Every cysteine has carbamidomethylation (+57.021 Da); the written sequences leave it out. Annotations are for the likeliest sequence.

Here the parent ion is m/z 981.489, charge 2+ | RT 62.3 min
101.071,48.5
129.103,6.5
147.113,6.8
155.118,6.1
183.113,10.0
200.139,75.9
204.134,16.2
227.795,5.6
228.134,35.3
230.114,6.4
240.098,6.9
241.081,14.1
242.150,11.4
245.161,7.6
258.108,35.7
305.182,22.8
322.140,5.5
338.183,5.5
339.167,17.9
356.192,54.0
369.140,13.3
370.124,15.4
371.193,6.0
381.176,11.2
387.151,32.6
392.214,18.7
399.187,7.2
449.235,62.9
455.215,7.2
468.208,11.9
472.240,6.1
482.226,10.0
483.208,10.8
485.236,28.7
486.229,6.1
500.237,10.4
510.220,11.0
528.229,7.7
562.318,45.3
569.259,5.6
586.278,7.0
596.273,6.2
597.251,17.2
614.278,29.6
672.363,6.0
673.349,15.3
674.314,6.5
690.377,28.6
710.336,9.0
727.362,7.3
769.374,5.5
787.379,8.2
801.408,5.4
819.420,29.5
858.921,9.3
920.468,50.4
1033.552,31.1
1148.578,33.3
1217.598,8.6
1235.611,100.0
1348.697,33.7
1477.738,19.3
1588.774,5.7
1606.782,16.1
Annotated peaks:
1235.611,y12
200.139,a2
449.235,y5
356.192,b3
920.468,y9
101.071,immonium Q
562.318,y6
258.108,internal QE
228.134,b2
1348.697,y13
1148.578,y11
387.151,internal QEE
1033.552,y10
614.278,b5
819.420,y8
485.236,b4
690.377,y7
305.182,y3
1477.738,y14
392.214,y4
339.167,b3-17
597.251,b5-17
204.134,y2
1606.782,y15
673.349,y7-17
369.140,internal QEE-18
468.208,b4-17
242.150,internal LQ
500.237,internal LQEE
858.921,y16-18^2
710.336,b6-17
1217.598,y12-18
727.362,b6
240.098,internal QE-18
147.113,y1
129.103,y1-18
230.114,internal QE-28
596.273,b5-18
472.240,internal LTEQ
371.193,internal LQE
672.363,y7-18
1588.774,y15-18
338.183,b3-18
801.408,y8-18
Candidates: {"NLQEEISDLTEQLGSTGK": "99%"}
Modifications: none | Chemical formula: C81H136N22O34 | Bond coverage: 16 of 17 | Source protein: Myosin-7 (Myh7, Q91Z83) | Position in protein: 1504-1521 | Organism: Mus musculus | Order not shown by the fragments: N1-L2

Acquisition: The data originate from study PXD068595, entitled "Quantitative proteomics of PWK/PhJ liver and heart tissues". Species: Mus musculus. Sample details: strain: PWK/PhJ; material: heart. The digesting enzyme was trypsin. Instrument = Orbitrap Exploris 480; fragmentation = HCD.